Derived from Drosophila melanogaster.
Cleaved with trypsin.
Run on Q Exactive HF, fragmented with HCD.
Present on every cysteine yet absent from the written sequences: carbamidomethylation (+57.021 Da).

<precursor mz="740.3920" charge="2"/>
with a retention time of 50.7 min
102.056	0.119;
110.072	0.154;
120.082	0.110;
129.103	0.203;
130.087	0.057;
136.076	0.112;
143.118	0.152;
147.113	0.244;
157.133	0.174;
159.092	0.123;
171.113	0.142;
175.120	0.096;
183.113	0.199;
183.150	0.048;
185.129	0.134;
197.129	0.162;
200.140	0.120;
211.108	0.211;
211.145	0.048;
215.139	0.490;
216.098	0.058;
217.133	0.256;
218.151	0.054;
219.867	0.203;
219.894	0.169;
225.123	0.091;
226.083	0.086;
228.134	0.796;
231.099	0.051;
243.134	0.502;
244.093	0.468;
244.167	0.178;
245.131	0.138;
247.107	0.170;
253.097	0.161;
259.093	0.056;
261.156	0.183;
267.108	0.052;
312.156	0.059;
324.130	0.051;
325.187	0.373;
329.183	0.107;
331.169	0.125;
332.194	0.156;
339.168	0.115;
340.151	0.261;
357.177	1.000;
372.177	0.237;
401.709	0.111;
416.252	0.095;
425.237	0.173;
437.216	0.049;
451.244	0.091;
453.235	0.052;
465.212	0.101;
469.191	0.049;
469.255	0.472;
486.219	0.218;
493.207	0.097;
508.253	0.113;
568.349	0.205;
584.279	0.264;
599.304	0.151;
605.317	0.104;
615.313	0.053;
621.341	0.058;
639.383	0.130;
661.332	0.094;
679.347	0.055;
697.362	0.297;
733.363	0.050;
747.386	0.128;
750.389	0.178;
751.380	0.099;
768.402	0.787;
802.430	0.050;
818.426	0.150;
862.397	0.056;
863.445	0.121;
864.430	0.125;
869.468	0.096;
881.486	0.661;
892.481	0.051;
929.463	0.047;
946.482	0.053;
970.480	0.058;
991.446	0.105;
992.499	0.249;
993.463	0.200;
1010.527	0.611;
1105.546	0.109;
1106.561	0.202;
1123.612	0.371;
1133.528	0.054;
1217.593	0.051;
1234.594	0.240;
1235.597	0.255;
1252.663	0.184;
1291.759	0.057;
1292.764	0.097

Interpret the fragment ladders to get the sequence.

The precursor ion (m/z 740.3920, charge 2+) has a neutral mass of 1478.769 Da.

The y-ion series, read from the C-terminus, with a start of 19.018 (water plus a proton):
y1 147.113: +128.095 = K
y2 261.156: +114.043 = N
y3 332.194: +71.038 = A
y4 469.255: +137.061 = H
y5 584.279: +115.024 = D
y6 697.362: +113.083 = L/I
y7 768.402: +71.040 = A
y8 881.486: +113.084 = L/I
y9 1010.527: +129.041 = E
y10 1123.612: +113.085 = L/I
y11 1252.663: +129.051 = E
Difference between MH+ and the last y ion: 227.11 = a gap that fits L/I + N, or Q + V (order open)

Reading the b ions from the N-terminus, with a proton (1.007) as the start:
b2 228.134: +227.127 = a gap that fits A + R, or L/I + N, or Q + V (order open)
b3 357.177: +129.043 = E
b5 599.304: +242.127 = a gap that fits E + L/I, or K + N (order open)

That gives {227.127}ELELALDHANK; these steps do not settle the rest. Leu and Ile weigh the same, so both are written L.

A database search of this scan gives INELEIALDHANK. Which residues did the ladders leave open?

227.127: IN, 227.127 by calculation
The whole peptide comes to 1478.773 Da, against 1478.769 measured.

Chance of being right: 99%
Annotation:
- y1, 147.113
- y2, 261.156
- y3, 332.194
- y4, 469.255
- y5, 584.279
- y6, 697.362
- y7, 768.402
- y8, 881.486
- y9, 1010.527
- y10, 1123.612
- y11, 1252.663
- b2, 228.134
- b3, 357.177
- b5, 599.304
- y1-H2O, 129.103
- y1-NH3, 130.087
- y4-H2O, 451.244
- y6-H2O, 679.347
- y7-H2O, 750.389
- y7-NH3, 751.380
- b2-NH3, 211.108
- b3-H2O, 339.168
- b3-NH3, 340.151
- b4-NH3, 453.235
- a2, 200.140
- a3, 329.183
- internal-IA-CO, 157.133
- internal-IA, 185.129
- internal-EL-CO, 215.139
- internal-NE-CO, 216.098
- internal-EL-H2O, 225.123
- internal-NE-H2O, 226.083
- internal-EL, 243.134
- internal-NE, 244.093
- internal-DHA, 324.130
- internal-ELE, 372.177
- internal-ALDH, 437.216
- internal-NELE, 486.219
- imm. E, 102.056
- imm. H, 110.072